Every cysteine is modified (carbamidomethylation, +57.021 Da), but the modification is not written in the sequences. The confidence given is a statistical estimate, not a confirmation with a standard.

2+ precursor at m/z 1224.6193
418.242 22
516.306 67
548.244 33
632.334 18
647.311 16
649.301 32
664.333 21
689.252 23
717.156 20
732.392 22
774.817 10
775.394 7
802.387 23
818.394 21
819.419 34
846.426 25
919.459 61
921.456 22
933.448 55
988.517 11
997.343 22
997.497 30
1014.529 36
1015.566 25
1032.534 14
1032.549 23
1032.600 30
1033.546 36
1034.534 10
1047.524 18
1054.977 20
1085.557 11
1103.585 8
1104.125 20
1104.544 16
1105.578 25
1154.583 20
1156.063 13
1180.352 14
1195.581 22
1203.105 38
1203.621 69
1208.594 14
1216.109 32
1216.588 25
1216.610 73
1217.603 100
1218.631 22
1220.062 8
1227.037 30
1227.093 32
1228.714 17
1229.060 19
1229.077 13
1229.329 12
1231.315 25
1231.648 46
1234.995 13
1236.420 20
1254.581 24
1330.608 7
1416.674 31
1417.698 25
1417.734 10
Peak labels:
y5	516.31
y7	732.39
y8	846.43
y9	933.45
y12	1217.60
y14	1416.67
b5	548.24
b6	647.31
b8	919.46
b9	1032.55
b10	1103.59
b11	1231.65
y13-H2O^2	664.33
b9-H2O	1014.53
b10-H2O	1085.56
precursor-NH3^2	1216.11
precursor-NH3^2+i	1216.61
What it could be:
  AAYNQVK[+43.0058]TIAQGNLSNTDVQAAK: 0.40
  other: 0.60
Measured neutral mass: 2447.224 Da

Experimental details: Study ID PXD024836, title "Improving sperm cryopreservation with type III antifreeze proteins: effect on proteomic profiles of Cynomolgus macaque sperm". The enzyme used for digestion was trypsin. Note that the instrument was timsTOF Pro.